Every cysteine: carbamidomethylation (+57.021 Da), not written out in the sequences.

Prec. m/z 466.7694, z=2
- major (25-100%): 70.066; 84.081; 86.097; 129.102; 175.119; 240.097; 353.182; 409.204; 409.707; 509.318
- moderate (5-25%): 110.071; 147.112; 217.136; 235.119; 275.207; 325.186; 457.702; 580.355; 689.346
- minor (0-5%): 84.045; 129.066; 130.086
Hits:
  (-17.03)-QQLAPHKK | 0.99
Modified residues: cyclisation to pyroglutamate on the N-terminus
Monoisotopic mass: 931.5240 Da
Share of listed intensity explained: 75%
Protein match: Probable ATP-binding protein YheS (yheS, Q88RD6)
Location: 553-560
Organism: Pseudomonas putida
Marked peaks: 70.066 (imm P); 84.045 (a1); 84.081 (imm K-NH3); 86.097 (imm L/I); 110.071 (imm H); 129.102 (y1-H2O); 130.086 (y1-NH3); 147.112 (y1); 235.119 (int. PH); 240.097 (b2); 275.207 (y2); 325.186 (a3); 353.182 (b3); 509.318 (y4); 580.355 (y5)

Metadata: In terms of species, the sample is from Pseudomonas putida KT2440. The study asks how loss of the tRNA pseudouridine synthases TruA or RluA changes the proteome of Pseudomonas putida, in relation to an elevated mutation frequency. Wild-type, truA deletion and rluA deletion strains were grown in three independent cultures each to mid-log phase and compared by label-free whole-cell proteomics. Protease for the digest: trypsin. The mass spectrometer was LTQ Orbitrap XL.